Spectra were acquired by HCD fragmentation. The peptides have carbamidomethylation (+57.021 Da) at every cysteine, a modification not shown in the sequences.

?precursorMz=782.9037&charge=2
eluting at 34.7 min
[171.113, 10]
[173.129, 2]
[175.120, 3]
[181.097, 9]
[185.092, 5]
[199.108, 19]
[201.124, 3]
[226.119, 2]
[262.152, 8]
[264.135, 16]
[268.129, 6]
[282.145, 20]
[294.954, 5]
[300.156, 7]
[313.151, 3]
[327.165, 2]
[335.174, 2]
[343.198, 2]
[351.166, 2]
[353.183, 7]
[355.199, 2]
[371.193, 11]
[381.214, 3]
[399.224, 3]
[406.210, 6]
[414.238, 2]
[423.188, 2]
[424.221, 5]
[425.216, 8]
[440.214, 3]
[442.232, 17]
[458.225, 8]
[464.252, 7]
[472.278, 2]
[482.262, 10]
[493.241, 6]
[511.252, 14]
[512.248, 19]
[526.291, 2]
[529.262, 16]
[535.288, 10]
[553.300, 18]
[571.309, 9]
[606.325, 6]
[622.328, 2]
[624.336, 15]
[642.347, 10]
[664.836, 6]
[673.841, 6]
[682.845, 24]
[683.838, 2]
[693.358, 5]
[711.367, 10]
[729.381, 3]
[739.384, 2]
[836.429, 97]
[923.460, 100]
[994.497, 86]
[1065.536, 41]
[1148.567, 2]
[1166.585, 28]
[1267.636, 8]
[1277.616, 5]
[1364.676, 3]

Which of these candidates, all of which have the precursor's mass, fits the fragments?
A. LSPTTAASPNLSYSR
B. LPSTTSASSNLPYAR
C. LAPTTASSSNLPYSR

Candidate A. Count of matched b and y ions: 17 for A, 5 for B and 7 for C.

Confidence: very high
Peak annotations: 175.120 = y1, 262.152 = y2, 425.216 = y3, 512.248 = y4, 836.429 = y7, 923.460 = y8, 994.497 = y9, 1065.536 = y10, 1166.585 = y11, 1267.636 = y12, 1364.676 = y13, 682.845 = y13 2+, 201.124 = b2, 399.224 = b4, 571.309 = b6, 642.347 = b7, 729.381 = b8, 1148.567 = y11-H2O, 673.841 = y13-H2O 2+, 381.214 = b4-H2O, 482.262 = b5-H2O, 553.300 = b6-H2O, 624.336 = b7-H2O, 711.367 = b8-H2O, 173.129 = a2, 171.113 = internal PT-CO, 181.097 = internal PT-H2O, 185.092 = internal SP, 199.108 = internal PT, 282.145 = internal PTT-H2O, 300.156 = internal PTT, 327.165 = internal AASP, 371.193 = internal PTTA, 442.232 = internal PTTAA, 529.262 = internal PTTAAS